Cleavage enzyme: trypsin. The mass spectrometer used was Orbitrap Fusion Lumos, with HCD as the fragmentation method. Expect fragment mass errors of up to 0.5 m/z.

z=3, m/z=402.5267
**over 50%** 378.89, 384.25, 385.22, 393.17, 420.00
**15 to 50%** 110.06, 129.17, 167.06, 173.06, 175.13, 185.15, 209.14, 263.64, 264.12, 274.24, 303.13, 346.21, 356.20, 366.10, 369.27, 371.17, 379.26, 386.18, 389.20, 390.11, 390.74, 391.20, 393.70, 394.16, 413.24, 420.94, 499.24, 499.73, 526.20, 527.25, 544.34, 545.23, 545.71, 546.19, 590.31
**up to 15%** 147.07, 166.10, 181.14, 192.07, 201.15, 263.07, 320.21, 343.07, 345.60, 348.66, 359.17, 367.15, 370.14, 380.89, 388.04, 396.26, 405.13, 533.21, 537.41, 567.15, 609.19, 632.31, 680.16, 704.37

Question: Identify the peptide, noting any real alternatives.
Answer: AHGDEGLHVDR
Confidence: secure

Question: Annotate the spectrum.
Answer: y10^3+ (378.89); y1 (175.13); b2 (209.14); y9^2+ (499.24); immonium H (110.06); y3 (389.20); y4 (526.20); y3-H2O (371.17); y7^2+ (413.24); b6 (567.15); y6^2+ (348.66); a2 (181.14); y5^2+ (320.21); b7 (680.16)

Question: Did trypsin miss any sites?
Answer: Count: 0.

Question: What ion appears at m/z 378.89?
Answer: What appears at m/z 378.89 is y10^3+, namely the last 10 residues (HGDEGLHVDR), charge 3+.